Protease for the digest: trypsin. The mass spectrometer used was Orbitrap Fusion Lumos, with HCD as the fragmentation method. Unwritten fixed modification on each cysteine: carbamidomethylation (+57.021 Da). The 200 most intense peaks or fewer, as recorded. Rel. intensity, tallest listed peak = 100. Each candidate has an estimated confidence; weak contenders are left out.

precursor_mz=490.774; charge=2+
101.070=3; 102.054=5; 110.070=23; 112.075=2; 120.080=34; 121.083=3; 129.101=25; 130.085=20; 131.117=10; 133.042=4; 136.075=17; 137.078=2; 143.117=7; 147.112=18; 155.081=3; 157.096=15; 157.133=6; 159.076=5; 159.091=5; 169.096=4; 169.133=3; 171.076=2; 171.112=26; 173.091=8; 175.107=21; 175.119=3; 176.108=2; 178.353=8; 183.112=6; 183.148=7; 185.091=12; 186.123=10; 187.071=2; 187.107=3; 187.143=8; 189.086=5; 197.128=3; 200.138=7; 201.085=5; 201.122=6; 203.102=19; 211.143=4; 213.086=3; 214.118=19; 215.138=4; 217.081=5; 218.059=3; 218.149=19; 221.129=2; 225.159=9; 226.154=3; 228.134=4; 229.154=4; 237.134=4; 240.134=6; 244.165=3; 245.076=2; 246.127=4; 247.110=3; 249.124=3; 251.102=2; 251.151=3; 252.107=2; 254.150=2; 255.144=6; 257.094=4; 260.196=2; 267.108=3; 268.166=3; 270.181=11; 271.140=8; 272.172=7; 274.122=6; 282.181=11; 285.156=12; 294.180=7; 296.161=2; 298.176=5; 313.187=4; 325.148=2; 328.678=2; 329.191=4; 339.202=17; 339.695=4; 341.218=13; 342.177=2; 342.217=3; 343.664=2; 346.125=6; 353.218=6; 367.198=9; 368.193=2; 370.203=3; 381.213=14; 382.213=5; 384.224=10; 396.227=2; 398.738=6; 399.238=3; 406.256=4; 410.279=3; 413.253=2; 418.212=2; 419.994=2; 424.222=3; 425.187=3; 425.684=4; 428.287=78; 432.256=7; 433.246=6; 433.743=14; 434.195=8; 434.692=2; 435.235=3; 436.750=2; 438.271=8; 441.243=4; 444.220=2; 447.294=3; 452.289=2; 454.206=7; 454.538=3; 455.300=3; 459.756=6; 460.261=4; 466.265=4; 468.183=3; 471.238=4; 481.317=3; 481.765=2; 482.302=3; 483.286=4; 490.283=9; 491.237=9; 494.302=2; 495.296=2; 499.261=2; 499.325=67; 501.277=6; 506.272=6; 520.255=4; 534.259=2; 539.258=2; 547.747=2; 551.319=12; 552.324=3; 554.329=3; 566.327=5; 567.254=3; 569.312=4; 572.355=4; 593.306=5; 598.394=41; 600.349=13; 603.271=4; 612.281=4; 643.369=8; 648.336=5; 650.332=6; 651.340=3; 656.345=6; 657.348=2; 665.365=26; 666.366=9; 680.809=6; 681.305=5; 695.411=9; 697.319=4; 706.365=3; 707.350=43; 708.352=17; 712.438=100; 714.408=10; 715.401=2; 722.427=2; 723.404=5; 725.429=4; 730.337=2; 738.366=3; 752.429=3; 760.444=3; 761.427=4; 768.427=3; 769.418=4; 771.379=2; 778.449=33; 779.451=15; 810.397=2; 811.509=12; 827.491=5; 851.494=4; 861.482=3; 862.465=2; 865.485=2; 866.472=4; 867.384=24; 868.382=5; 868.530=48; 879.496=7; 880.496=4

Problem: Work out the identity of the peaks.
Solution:
120.08 immonium F
121.08 immonium F M+1
129.10 y1-H2O
130.09 y1-NH3
147.11 y1
175.11 a2
176.11 a2 M+1
185.09 b2-H2O
203.10 b2
294.18 y2
298.18 b3-H2O
381.21 y3
382.21 y3 M+1
481.77 parent-H2O^2+
494.30 y4
551.32 y5
552.32 y5 M+1
648.34 y6-NH3
665.37 y6
666.37 y6 M+1
760.44 y7-H2O
761.43 y7-NH3
778.45 y7
779.45 y7 M+1
861.48 y8-H2O
862.47 y8-NH3
879.50 y8
880.50 y8 M+1

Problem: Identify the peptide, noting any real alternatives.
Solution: TTLNGISFK - firm, 99%
Looks chimeric with: LGVNVAPIAK (2+), giving b2 171.11, y2 218.15, b3 270.18, b4 384.22, y4 428.29, y5 499.33, b6 554.33, y6 598.39, y7 712.44, y8 811.51, y9 868.53